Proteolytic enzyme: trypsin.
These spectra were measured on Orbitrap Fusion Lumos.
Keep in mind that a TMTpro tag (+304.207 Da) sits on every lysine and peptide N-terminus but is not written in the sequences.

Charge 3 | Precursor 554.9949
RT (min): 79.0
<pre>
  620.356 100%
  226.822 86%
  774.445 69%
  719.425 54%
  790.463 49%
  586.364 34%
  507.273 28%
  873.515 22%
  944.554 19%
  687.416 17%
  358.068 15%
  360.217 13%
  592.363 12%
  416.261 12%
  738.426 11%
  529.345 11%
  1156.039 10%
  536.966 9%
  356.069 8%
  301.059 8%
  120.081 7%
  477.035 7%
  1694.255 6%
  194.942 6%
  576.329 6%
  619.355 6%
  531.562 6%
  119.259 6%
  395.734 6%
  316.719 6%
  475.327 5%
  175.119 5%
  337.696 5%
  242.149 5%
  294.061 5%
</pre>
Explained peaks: y1 +R = 175.119 | y3 +LQ = 416.261 | y4 +L = 529.345 | y5 +G = 586.364 | y6 +T = 687.416 | y7 +S = 774.445 | y8 +V = 873.515 | y9 +A = 944.554 | b2 +N[+0.9840]S = 507.273 | b3 +L = 620.356 | b4 +V = 719.425 | b5 +A = 790.463 | a3 = 592.363 | internal-LQ = 242.149
Ranked matches:
1. N[+0.9840]SLVAVSTGLLQR (good, 95%)
Intensity explained: 65%
Bonds covered: 10 of 12
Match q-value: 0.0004
Protein match: Protease HtpX homolog (htpX, Q6MNG9)
Position in protein: 126-138